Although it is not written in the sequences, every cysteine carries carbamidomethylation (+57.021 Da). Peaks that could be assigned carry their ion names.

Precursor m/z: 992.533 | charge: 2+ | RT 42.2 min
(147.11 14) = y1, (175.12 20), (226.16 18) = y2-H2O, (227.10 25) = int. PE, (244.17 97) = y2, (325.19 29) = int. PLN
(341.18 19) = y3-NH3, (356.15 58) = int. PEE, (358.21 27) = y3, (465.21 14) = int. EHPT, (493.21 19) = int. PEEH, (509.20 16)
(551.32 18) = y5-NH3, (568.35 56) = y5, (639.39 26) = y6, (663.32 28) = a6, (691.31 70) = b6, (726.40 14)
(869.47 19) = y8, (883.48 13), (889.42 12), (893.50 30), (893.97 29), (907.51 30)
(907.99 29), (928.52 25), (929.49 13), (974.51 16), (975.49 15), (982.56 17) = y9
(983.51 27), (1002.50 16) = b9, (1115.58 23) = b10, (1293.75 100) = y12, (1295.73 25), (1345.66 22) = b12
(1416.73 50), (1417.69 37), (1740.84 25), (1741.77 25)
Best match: (fo)-VAPEEHPTLLTEAPLNPK (unlikely)

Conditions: The sample was prepared from Homo sapiens. Protein digestion was performed with trypsin. Spectra were acquired by HCD fragmentation; the instrument was Q Exactive HF.